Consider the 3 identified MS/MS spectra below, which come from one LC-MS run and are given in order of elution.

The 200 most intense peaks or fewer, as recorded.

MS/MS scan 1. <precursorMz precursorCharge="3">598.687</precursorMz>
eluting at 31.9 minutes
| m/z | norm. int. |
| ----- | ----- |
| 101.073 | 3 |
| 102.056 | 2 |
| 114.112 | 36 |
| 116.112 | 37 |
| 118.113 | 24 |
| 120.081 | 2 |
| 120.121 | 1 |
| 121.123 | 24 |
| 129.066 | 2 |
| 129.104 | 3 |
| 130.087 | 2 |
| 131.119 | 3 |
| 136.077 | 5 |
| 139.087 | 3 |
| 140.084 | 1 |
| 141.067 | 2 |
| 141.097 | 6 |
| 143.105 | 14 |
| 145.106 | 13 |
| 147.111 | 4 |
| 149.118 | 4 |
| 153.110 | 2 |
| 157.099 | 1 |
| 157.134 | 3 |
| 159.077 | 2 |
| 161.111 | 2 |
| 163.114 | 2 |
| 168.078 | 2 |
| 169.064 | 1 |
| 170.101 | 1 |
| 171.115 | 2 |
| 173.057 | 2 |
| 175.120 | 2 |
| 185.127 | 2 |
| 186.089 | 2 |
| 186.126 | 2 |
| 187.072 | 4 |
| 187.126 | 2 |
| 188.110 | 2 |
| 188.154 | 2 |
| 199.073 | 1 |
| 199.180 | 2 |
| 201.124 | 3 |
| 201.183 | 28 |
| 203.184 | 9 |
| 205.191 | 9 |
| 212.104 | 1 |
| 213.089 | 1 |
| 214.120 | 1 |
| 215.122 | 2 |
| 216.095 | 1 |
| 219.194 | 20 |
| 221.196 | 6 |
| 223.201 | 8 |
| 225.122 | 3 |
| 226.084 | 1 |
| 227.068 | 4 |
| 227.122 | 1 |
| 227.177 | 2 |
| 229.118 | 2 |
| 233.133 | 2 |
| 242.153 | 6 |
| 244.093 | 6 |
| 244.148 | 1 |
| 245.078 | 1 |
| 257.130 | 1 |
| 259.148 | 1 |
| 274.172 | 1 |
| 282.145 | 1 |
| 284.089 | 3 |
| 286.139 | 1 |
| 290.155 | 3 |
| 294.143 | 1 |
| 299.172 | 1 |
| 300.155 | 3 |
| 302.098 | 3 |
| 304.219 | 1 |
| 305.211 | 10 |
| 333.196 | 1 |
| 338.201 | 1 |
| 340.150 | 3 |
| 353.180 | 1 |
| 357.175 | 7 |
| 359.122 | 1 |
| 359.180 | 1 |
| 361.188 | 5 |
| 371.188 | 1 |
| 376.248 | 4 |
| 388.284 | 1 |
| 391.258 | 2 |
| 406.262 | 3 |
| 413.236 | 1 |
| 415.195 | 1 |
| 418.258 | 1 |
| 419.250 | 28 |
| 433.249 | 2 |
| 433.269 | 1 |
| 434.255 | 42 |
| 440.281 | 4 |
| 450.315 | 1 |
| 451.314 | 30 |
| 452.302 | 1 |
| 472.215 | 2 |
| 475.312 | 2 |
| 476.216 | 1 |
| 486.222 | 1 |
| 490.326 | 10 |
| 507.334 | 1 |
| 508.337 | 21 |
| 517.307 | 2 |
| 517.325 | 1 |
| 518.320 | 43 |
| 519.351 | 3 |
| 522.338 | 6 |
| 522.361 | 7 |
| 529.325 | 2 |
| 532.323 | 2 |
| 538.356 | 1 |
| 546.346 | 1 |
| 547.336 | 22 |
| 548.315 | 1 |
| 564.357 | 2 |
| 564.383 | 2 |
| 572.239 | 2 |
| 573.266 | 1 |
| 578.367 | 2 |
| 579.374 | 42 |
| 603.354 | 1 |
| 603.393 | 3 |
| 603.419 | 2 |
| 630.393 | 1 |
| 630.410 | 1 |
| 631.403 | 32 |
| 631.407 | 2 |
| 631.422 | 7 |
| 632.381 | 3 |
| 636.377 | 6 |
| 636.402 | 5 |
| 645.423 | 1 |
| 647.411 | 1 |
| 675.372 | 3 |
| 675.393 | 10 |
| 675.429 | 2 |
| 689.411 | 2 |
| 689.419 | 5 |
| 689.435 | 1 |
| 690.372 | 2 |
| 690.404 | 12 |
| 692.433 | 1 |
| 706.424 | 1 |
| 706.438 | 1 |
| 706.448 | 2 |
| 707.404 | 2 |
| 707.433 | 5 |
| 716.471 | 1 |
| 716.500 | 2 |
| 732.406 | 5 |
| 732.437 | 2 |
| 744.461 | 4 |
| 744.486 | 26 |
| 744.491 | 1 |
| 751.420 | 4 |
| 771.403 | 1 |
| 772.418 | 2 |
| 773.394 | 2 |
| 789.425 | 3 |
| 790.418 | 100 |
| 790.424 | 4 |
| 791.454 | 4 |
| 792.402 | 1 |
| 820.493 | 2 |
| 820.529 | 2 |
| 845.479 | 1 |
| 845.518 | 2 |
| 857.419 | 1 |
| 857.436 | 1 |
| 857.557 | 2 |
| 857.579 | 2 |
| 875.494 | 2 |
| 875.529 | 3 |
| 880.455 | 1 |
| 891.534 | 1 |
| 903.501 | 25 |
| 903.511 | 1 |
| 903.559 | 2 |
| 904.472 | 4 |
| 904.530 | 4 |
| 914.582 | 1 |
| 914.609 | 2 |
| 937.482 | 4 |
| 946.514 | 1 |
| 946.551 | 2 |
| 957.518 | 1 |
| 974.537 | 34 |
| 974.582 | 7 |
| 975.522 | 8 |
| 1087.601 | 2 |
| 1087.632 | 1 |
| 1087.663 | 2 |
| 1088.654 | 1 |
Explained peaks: immonium E (102.056) | tag reporter (114.112) | tag reporter (116.112) | tag reporter (118.113) | tag reporter (120.121) | tag reporter (121.123) | LQG internal (299.172) | DLA internal (300.155) | intact tag (305.211) | LQD internal (357.175) | a1 (406.262) | DLAL internal (413.236) | b1 (434.255) | y1 (451.314) | a2 (519.351) | y2 (522.361) | b2-H2O (529.325) | b2 (547.336) | y3 (579.374) | a3 (647.411) | b3 (675.393) | y4-H2O (689.419) | y4-NH3 (690.404) | y4 (707.433) | b4-H2O (772.418) | b4-NH3 (773.394) | b4 (790.424) | y5 (820.529) | b5 (903.501) | a6 (946.551) | b6-NH3 (957.518) | b6 (974.537) | b7 (1087.632)
Best match: (+304.21)-ELQDLALQGAK(+304.21)
Probability correct: 99%

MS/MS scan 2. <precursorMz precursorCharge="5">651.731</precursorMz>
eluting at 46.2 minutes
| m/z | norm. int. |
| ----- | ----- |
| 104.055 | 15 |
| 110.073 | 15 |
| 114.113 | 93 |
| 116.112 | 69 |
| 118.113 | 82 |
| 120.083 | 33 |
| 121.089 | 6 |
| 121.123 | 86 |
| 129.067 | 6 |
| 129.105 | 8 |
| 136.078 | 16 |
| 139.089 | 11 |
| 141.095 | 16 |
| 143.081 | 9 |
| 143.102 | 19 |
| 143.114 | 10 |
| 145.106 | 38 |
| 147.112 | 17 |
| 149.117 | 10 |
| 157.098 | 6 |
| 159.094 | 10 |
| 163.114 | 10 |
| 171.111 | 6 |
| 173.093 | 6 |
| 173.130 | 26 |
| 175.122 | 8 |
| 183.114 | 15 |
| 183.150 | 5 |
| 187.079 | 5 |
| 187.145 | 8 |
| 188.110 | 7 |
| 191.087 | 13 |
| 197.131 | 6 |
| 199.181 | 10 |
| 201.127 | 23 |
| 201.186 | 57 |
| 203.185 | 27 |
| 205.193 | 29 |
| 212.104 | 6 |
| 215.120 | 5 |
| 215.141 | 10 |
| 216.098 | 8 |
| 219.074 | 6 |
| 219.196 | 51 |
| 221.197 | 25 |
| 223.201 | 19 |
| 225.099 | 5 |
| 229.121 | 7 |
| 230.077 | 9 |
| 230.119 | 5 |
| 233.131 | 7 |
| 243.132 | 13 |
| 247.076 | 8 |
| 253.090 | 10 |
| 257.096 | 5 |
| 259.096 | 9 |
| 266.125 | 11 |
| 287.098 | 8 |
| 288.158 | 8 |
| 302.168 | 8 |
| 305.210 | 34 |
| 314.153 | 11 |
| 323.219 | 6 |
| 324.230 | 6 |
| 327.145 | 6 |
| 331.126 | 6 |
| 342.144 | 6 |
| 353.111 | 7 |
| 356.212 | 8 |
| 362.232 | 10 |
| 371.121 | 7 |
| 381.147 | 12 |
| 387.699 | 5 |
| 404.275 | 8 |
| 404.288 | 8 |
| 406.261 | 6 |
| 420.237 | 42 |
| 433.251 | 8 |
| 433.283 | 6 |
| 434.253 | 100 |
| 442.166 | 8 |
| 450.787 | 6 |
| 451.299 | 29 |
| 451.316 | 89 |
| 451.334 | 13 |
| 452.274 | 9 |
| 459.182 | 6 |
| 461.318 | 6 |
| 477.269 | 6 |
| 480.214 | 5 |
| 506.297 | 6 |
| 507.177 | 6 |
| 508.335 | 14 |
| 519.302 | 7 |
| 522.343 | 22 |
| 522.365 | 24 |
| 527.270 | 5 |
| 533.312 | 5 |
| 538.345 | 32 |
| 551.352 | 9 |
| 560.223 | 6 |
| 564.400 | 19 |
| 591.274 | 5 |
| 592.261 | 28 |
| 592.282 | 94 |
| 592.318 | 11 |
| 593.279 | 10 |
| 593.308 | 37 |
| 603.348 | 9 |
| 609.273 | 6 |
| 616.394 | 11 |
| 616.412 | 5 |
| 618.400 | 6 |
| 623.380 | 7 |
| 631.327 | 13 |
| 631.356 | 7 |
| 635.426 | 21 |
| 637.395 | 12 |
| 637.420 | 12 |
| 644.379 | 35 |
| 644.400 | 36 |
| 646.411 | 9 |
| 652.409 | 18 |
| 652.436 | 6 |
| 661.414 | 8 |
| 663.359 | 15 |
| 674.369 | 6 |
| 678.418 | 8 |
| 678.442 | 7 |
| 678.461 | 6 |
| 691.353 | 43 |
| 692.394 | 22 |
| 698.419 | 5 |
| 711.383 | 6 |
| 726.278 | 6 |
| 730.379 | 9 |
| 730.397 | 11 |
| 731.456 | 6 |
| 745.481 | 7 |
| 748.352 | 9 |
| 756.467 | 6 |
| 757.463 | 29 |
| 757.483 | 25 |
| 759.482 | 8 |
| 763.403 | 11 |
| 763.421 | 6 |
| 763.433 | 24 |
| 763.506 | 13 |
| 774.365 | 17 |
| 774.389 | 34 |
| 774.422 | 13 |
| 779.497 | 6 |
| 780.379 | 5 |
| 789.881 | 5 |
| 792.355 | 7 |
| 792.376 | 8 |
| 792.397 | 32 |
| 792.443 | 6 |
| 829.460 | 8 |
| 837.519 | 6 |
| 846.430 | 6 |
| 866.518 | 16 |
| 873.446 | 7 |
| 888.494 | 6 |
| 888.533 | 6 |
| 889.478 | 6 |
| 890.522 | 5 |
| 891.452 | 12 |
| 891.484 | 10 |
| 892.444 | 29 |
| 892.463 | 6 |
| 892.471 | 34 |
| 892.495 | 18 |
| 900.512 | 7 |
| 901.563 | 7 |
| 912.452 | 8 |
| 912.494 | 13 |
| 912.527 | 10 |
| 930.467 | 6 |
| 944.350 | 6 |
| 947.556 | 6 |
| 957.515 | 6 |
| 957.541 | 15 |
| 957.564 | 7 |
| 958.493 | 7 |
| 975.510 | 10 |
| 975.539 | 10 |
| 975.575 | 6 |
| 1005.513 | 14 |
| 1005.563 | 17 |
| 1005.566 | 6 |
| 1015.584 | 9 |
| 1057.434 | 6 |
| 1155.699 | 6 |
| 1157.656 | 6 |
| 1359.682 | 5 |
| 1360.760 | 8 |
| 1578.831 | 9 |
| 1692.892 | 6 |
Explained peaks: immonium M (104.055) | immonium H (110.073) | tag reporter (114.113) | tag reporter (116.112) | tag reporter (118.113) | NDG internal (287.098) | TVT internal (302.168) | intact tag (305.210) | TND internal (331.126) | DHQ internal (381.147) | b1 (420.237) | y5 2+ (450.787) | y1 (451.316) | y2 (522.365) | b3 (592.282) | y3-NH3 (618.400) | y3 (635.426) | a4 (663.359) | b4 (691.353) | y4-H2O (745.481) | y4 (763.506) | b5-H2O (774.389) | y11 2+ (789.881) | b5 (792.397) | y12 2+ (846.430) | b6-H2O (873.446) | b6 (891.484) | y6 (1015.584)
Best match: (+304.21)-DGDVTVTNDGATILSMMDVDHQIAK(+304.21)
Probability correct: 90%

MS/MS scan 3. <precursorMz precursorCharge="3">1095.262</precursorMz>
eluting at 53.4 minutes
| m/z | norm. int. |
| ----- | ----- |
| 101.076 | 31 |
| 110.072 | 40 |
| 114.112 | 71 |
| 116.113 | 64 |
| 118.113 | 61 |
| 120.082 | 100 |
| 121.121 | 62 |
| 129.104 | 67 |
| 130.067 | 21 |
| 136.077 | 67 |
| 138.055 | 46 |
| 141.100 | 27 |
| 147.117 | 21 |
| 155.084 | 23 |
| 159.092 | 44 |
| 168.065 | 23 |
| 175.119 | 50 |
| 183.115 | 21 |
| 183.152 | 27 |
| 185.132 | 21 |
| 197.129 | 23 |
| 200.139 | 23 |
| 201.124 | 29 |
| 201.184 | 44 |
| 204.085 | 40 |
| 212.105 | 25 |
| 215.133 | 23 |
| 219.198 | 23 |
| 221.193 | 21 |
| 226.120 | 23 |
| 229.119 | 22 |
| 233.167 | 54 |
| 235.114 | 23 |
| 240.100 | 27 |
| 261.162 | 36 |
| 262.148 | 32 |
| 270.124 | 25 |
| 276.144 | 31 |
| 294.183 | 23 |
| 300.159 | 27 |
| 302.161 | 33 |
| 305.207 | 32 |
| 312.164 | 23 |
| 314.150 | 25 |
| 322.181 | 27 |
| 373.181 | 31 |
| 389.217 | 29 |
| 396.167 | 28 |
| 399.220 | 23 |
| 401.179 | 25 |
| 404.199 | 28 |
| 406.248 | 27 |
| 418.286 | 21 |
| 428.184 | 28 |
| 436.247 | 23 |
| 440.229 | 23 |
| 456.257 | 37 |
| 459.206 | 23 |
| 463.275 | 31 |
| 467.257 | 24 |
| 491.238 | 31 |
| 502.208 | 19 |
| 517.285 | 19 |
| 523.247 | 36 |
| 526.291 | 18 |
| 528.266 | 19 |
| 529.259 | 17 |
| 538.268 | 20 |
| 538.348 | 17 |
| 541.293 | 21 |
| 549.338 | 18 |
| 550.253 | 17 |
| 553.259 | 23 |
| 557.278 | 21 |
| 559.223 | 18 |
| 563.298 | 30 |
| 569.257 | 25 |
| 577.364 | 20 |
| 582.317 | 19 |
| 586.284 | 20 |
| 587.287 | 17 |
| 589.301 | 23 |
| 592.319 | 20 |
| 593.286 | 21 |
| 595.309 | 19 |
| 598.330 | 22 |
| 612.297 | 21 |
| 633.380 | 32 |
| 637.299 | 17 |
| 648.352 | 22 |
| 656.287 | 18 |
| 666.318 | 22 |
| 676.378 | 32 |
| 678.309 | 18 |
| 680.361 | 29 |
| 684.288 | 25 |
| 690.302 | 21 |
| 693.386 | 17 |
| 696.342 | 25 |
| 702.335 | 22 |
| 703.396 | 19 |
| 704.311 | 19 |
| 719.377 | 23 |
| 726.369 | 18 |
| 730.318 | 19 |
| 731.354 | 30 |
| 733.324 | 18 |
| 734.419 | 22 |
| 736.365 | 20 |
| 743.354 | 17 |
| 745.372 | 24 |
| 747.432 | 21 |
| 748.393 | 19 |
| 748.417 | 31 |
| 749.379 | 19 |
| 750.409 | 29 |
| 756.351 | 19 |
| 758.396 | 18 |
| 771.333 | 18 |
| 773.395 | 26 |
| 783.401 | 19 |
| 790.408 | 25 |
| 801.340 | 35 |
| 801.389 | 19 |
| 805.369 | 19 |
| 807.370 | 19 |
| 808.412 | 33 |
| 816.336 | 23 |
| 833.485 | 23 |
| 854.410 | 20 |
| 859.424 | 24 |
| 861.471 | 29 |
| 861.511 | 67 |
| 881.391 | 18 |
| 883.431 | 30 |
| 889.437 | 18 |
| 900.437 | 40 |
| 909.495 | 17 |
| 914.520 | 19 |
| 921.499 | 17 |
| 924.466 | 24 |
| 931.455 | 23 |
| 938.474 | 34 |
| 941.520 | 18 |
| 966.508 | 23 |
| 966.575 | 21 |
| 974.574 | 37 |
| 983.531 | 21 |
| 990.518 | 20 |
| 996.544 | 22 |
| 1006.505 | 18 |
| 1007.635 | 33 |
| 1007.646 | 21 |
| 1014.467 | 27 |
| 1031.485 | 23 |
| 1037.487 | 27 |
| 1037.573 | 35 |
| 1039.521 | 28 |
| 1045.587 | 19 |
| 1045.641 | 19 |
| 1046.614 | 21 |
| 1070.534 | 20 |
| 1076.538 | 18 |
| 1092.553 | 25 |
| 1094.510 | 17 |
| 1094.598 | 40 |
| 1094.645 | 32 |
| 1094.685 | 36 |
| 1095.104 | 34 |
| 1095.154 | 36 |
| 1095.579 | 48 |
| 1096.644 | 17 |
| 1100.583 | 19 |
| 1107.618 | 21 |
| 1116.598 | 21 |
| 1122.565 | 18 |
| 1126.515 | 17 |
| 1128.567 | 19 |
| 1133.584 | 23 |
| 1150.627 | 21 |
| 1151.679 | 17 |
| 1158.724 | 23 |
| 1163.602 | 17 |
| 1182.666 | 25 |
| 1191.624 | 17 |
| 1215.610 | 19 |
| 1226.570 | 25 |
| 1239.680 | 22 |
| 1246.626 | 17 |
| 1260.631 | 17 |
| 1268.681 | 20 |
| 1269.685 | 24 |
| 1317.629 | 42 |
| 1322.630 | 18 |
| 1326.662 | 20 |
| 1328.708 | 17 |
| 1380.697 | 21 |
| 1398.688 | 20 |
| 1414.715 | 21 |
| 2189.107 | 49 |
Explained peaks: tag reporter (114.112) | tag reporter (116.113) | tag reporter (118.113) | tag reporter (121.121) | y1 (175.119) | y2 (262.148) | b3 (633.380) | b4 (748.417) | b5 (861.511) | b6 (974.574) | y6 (1007.635) | b8 (1158.724) | y20 2+ (1268.681)
Best match: (+304.21)-SLQDIIAILGMDELSEEDK(+304.21)LTVSR
Probability correct: 90%

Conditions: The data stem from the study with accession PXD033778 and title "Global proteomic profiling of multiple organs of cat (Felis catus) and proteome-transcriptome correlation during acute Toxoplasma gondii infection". Organism: Felis catus. The sample: time: 7 days post-infection. Proteins were cut into peptides with trypsin. MS/MS acquired on TripleTOF 5600.